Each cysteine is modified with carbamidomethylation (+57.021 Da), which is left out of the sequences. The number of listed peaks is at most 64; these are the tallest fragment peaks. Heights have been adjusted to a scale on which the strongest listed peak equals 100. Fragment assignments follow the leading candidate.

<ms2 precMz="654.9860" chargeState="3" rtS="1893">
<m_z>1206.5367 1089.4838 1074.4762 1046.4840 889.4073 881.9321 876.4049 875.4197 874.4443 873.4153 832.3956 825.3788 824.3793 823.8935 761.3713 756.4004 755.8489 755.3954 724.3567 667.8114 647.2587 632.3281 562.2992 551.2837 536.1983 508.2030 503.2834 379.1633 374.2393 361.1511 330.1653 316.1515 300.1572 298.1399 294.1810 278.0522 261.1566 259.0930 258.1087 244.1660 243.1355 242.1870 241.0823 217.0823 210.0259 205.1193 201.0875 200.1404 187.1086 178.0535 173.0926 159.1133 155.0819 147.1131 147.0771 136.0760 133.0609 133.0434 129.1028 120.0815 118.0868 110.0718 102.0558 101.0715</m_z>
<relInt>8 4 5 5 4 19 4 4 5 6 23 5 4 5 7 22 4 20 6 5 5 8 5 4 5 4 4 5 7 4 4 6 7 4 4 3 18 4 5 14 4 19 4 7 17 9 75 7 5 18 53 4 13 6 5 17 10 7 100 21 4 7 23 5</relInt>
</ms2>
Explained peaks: Imm-E = 102.06 | Imm-C(cam) = 133.04 | y1 = 133.06 | a2 = 173.09 | b2 = 201.09 | y4-18^2 = 243.14 | y2 = 261.16 | int. EVS-18 = 298.14 | b3 = 300.16 | int. EVS = 316.15 | int. SEL = 330.17 | y3 = 374.24 | y4 = 503.28 | y5 = 632.33 | y11^2 = 667.81 | y12^2 = 724.36 | y6 = 761.37 | y14-17^2 = 823.89 | y14^2 = 832.40 | y15-17^2 = 873.42 | y7 = 874.44 | y15^2 = 881.93 | y9 = 1046.48 | b10 = 1089.48 | y10 = 1206.54
Top candidate: AEVSELKCGDLEEELKN (prob. 99%)
Bond coverage: 13 of 16
From protein: Tropomyosin alpha-4 chain (TPM4, P67936)
Protein's organism: Homo sapiens
Precursor neutral mass: 1961.936 Da
Order taken from the database: A1-E2, S4-E5, G9-D10

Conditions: The origin of the sample is Homo sapiens. Sample details: strain: HUVEC; material: endothelial cell lysate immunoprecipitate; treatment: VEGF; time: 30 min; extract: control IP (mouse IgG); method: nanoLC-MS/MS Q Exactive, label-free DDA. Fragmentation was carried out by HCD.